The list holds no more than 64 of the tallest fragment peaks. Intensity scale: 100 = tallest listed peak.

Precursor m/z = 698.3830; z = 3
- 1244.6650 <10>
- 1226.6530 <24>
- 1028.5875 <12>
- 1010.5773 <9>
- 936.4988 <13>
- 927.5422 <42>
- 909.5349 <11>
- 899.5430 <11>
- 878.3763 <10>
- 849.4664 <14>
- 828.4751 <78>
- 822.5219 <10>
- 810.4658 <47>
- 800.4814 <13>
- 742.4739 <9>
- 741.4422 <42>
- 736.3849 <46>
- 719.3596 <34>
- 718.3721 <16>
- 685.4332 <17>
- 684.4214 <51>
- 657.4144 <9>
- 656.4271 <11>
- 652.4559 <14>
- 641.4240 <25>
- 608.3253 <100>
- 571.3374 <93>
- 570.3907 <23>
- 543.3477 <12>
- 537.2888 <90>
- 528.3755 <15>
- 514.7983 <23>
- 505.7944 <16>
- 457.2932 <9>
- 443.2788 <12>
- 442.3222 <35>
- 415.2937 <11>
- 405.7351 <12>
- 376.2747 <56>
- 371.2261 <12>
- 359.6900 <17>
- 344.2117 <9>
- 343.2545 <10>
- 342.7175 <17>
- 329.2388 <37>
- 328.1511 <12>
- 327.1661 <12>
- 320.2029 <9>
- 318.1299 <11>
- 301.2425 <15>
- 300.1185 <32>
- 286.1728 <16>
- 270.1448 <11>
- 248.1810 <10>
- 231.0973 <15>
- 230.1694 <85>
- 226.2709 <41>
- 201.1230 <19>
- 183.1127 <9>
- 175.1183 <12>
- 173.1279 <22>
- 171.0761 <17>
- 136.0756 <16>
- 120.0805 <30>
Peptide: unassigned

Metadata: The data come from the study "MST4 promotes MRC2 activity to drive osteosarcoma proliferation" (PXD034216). Origin (species): Homo sapiens. Conditions of this sample: strain: SaOS-2; material: osteosarcoma cells; tmt mix: MST4 overexpression and empty vector control, three replicates each. Enzyme used for proteolysis: trypsin. Fragment spectra were generated by HCD and measured on Orbitrap Fusion.